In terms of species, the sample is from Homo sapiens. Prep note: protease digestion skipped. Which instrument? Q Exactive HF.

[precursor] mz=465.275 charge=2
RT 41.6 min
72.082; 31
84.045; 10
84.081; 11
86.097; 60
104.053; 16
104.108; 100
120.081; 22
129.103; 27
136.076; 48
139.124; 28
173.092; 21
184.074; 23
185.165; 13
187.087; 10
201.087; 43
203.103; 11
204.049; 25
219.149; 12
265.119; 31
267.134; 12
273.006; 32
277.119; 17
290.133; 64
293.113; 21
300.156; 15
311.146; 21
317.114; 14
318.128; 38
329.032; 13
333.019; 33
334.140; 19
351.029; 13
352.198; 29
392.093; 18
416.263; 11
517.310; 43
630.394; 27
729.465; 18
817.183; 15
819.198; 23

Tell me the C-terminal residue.
Arginine, R.

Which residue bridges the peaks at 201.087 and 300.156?
Gap: 99.069 | Match: valine (V) | Residue mass: 99.068

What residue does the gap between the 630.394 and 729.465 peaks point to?
The two peaks differ by 99.071; this matches valine (V), residue mass 99.068.

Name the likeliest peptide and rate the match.
AEVITAAVR
Chance of being right: 0.98

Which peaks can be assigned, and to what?
86.097: Imm-L/I, 517.310: y(5)+, 201.087: b(2)+, 72.082: Imm-V, 630.394: y(6)+, 173.092: a(2)+, 729.465: y(7)+, 300.156: b(3)+, 416.263: y(4)+, 84.045: Imm-E-H2O

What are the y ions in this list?
y4, y5, y6 and y7.

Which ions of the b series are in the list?
b2 and b3.